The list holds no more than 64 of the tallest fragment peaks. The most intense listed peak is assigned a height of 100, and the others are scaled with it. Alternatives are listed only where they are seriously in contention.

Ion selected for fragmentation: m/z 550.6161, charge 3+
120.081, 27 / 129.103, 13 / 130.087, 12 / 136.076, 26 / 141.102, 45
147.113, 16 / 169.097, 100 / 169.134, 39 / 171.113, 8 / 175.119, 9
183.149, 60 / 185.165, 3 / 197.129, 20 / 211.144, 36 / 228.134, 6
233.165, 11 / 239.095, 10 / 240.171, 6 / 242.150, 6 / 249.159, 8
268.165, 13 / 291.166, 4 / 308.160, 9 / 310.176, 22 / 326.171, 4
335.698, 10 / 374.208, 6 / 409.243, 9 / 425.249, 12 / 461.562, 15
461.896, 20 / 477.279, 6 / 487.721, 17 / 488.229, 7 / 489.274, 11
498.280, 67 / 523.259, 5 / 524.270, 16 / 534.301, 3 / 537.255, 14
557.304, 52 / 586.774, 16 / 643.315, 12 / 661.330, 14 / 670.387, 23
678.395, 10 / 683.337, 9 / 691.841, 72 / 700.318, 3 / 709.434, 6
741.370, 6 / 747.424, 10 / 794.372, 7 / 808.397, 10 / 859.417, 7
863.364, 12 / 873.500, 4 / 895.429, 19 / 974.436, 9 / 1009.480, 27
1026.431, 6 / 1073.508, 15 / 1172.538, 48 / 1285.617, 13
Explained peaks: 169.10 = b2, 691.84 = y11++, 183.15 = internal-PL-CO, 1172.54 = y9, 141.10 = a2, 169.13 = internal-PV-CO, 211.14 = internal-PL, 1009.48 = y8, 120.08 = imm(F), 136.08 = imm(Y), 310.18 = y2, 461.90 = y11+++ 13C, 197.13 = internal-PV, 895.43 = y7, 586.77 = y9++, 524.27 = y4, 147.11 = y1, 461.56 = y11+++, 661.33 = y5, 1285.62 = y10, 129.10 = y1-H2O, 268.17 = b3, 643.32 = y10++, 130.09 = y1-NH3, 808.40 = y6, 409.24 = y3, 374.21 = internal-PLY, 741.37 = y12++, 240.17 = a3
Best candidate: APVPLYNSFHDVYK
Est. probability: 99%
Precursor error: +0.9 ppm; Explained intensity: 65%; Cleavages seen: 12 of 13; Source protein: Kynureninase (KYNU, Q16719); Position in protein: 436-449; Measured neutral mass: 1648.826 Da

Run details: Organism: Homo sapiens. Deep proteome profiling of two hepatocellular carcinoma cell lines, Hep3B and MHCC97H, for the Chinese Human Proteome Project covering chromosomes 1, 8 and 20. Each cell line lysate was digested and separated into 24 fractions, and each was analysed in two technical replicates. Sample conditions: run type: fraction series; strain: MHCC97H; material: cells; health: hepatocellular carcinoma; method: Q Exactive, data-dependent LC-MS/MS; fraction: fraction 10. Fragmentation technique: HCD.